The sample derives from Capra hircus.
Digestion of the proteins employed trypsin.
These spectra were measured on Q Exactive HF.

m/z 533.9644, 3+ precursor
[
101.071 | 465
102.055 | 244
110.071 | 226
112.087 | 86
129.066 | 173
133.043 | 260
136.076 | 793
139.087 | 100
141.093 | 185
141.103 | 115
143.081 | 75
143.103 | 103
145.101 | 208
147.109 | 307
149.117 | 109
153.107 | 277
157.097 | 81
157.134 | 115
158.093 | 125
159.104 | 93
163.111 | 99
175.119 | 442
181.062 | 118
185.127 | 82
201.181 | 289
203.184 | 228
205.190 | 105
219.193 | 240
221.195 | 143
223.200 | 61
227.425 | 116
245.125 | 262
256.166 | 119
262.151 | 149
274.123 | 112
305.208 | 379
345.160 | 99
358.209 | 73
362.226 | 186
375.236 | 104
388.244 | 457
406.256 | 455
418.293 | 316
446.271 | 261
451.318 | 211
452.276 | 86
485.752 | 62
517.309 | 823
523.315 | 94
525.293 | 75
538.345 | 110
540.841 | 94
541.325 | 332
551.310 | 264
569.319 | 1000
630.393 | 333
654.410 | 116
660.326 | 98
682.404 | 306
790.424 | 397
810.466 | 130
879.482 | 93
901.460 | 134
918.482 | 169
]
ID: [iTRAQ8plex]-TYIQC[Carbamidomethyl]IAAISR
Confidence: 99%
Alternatives: nothing close
Modifications: an iTRAQ 8-plex tag on the N-terminus and carbamidomethylation on C5
Theoretical neutral mass: 1598.8757 Da
Precursor error: -2.7 ppm
Backbone bonds with an ion: 10 of 10
Measured neutral mass: 1598.871 Da
Peaks accounted for: y1 at 175.119, y2 at 262.151, y3 at 375.236, y4 at 446.271, y5 at 517.309, y6 at 630.393, y7 at 790.424, y8 at 918.482, b1 at 406.256, b2 at 569.319, b3 at 682.404, b4 at 810.466, y1-NH3 at 158.093, y2-NH3 at 245.125, y3-NH3 at 358.209, y8-NH3 at 901.460, b2-H2O at 551.310, a2 at 541.325, a3 at 654.410, int. AA at 143.081, int. IA-CO at 157.134, int. IA at 185.127, int. IAA at 256.166, int. C[Carbamidomethyl]I at 274.123, int. C[Carbamidomethyl]IA at 345.160, imm(Q) at 101.071, imm(R-NH3) at 112.087, imm(C(cam)) at 133.043, imm(Y) at 136.076